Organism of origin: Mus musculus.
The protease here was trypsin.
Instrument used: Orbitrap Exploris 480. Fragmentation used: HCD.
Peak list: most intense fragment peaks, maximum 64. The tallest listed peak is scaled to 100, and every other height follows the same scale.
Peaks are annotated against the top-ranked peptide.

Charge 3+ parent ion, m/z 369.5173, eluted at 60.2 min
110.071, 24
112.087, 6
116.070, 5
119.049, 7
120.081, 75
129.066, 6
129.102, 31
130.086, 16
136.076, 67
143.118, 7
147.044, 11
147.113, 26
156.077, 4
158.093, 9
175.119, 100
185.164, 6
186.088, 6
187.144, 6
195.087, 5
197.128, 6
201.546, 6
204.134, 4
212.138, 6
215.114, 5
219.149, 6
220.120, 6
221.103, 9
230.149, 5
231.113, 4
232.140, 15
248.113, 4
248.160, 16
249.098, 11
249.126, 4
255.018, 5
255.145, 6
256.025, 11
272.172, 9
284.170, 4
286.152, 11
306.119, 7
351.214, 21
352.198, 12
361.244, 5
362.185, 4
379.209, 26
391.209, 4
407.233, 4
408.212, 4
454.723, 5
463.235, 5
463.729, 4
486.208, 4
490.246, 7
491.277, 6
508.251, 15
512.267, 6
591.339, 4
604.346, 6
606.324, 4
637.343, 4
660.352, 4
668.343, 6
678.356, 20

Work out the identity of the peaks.
  175.119 y1
  232.140 y2
  379.209 y3
  508.251 y4
  678.356 y6
  408.212 y7++
  486.208 b4
  158.093 y1-NH3
  215.114 y2-NH3
  362.185 y3-NH3
  660.352 y6-H2O
  463.235 y8-H2O++
  463.729 y8-NH3++
  195.087 int(HG)
  110.071 immonium H
  112.087 immonium R-NH3
  120.081 immonium F
  136.076 immonium Y

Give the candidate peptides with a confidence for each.
YQHGLEFGR
Reliability: almost certain, 99%

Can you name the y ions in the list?
y1, y2, y3, y4, y6 and y7.

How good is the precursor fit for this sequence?
With a calculated m/z of 369.5174, the error comes to -0.4 ppm.